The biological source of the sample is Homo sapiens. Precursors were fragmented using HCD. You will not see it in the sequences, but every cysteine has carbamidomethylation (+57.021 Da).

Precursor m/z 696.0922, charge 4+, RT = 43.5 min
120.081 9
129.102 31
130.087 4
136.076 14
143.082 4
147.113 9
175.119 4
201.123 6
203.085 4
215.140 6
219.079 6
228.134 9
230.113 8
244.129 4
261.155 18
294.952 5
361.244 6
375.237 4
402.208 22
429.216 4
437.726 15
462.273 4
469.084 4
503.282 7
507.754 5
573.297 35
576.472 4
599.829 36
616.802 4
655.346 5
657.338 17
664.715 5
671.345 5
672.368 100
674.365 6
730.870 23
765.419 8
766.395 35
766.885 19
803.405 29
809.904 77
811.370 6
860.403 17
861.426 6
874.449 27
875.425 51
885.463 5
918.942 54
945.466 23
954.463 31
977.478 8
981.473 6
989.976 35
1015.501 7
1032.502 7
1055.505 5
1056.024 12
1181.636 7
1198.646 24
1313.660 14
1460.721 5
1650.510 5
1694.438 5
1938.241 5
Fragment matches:
- 147.113: y1
- 261.155: y2
- 503.282: y4
- 860.403: y7
- 1198.646: y10
- 599.829: y10 2+
- 1313.660: y11
- 657.338: y11 2+
- 1460.721: y12
- 730.870: y12 2+
- 766.395: y13 2+
- 809.904: y14 2+
- 875.425: y15 2+
- 918.942: y16 2+
- 954.463: y17 2+
- 989.976: y18 2+
- 1055.505: y19 2+
- 573.297: b5
- 672.368: b6
- 803.405: b7
- 402.208: b7 2+
- 874.449: b8
- 437.726: b8 2+
- 945.466: b9
- 1032.502: b10
- 129.102: y1-H2O
- 130.087: y1-NH3
- 244.129: y2-NH3
- 981.473: y18-NH3 2+
- 120.081: b2-H2O 2+
- 655.346: b6-NH3
- 429.216: b8-NH3 2+
- 1015.501: b10-NH3
- 507.754: b10-H2O 2+
- 143.082: int AA
- 203.085: int MA
- 219.079: int SM
- 228.134: int QV
- 230.113: int TQ
Likeliest peptide: KQSTQVMAASMSAFDPLKNQDEINK, probability 0.99
Molecular formula: C117H193N33O41S2
Precursor error: -2.7 ppm
Bond coverage: 15 of 24
Precursor neutral mass: 2780.340 Da
Residues whose order the peaks leave open: K1-Q5, P16-K18, N19-D21, E22-I23